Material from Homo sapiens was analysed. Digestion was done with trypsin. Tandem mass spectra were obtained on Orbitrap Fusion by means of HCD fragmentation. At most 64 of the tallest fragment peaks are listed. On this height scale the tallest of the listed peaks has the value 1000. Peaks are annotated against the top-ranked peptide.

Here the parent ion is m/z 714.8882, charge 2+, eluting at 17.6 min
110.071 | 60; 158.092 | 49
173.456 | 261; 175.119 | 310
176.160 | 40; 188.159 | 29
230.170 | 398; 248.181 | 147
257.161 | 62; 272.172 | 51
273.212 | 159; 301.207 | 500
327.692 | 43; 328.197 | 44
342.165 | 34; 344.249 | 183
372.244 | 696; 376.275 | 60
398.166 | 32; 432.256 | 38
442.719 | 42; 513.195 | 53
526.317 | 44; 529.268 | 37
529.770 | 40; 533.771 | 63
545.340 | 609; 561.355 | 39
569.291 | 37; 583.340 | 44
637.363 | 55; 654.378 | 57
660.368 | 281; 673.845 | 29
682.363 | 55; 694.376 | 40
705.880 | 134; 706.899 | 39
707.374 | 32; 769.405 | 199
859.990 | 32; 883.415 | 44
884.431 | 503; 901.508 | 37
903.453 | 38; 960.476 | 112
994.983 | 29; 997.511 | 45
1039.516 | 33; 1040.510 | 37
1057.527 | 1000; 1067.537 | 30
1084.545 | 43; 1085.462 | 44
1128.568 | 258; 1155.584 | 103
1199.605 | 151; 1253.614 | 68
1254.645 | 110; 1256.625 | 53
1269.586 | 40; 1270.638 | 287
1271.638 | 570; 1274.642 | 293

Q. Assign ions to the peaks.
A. 1057.527 [y11], 372.244 [b2], 545.340 [y5], 884.431 [b8], 301.207 [b1], 230.170 [whole tag], 175.119 [y1], 660.368 [y6], 1128.568 [y12], 769.405 [b7], 344.249 [a2], 273.212 [a1], 705.880 [prec-H2O++], 960.476 [y10], 1254.645 [b12], 1155.584 [b11], 257.161 [y2-NH3], 654.378 [b6], 513.195 [int. PGGADD], 158.092 [y1-NH3], 997.511 [b9], 328.197 [y3-NH3], 583.340 [b5], 526.317 [b4], 1084.545 [b10], 529.770 [y11++ M+1], 903.453 [y9], 432.256 [y4], 529.268 [y11++], 1039.516 [y11-H2O], 398.166 [int. PGGAD]

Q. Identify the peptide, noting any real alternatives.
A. [TMT6plex]-AAPGGADDLSAVR
How sure: firm
Alternatives: n/a

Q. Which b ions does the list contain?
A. b1, b2, b4, b5, b6, b7, b8, b9, b10, b11 and b12.

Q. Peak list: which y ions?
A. y1, y4, y5, y6, y9, y10, y11 and y12.

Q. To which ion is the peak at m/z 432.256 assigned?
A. m/z: 432.256 | Ion: y4 | Description: the last 4 residues (SAVR), charge 1+

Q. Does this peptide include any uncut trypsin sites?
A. No.